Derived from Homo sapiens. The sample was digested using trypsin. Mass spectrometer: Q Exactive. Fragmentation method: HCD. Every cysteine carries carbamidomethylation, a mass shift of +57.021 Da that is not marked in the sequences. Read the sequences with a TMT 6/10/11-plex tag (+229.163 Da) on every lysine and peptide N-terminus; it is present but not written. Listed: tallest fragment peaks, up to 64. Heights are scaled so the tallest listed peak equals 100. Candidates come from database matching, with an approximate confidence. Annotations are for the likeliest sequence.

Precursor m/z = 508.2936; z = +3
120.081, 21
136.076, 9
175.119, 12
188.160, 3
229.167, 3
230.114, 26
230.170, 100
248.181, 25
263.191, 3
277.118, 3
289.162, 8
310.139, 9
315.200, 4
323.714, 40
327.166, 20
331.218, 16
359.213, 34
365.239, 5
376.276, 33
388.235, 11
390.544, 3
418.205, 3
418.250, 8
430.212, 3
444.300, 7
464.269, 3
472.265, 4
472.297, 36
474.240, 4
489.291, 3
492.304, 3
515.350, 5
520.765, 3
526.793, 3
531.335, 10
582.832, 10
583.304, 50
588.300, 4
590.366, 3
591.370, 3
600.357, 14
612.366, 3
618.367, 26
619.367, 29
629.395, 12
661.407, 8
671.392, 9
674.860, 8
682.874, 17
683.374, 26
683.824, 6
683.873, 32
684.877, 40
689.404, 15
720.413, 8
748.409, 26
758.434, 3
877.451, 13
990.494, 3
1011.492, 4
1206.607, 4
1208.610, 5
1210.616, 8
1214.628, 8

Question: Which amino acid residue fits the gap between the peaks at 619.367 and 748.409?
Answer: The peaks are 129.042 apart, matching glutamate (E) with residue mass 129.043.

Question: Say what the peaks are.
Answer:
mz,ion
120.081,imm F
230.170,whole tag
315.200,y3-NH3(2+)
323.714,y3(2+)
331.218,a1
359.213,b1
376.276,y1
388.235,y4(2+)
444.300,a2
472.297,b2
515.350,y2-NH3
582.832,y7(2+)
591.370,a3
619.367,b3
629.395,y3-NH3
720.413,a4
748.409,b4
758.434,y4-NH3
877.451,b5

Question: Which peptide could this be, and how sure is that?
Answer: ELFEENRK
Confidence in the match: very strong, 98%

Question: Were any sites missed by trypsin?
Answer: missed=1; after R7.

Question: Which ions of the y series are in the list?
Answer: y1, y3, y4 and y7.

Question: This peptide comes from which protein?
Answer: Protein TASOR (TASOR, Q9UK61), residues 621 to 628.

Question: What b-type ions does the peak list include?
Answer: b1, b2, b3, b4 and b5.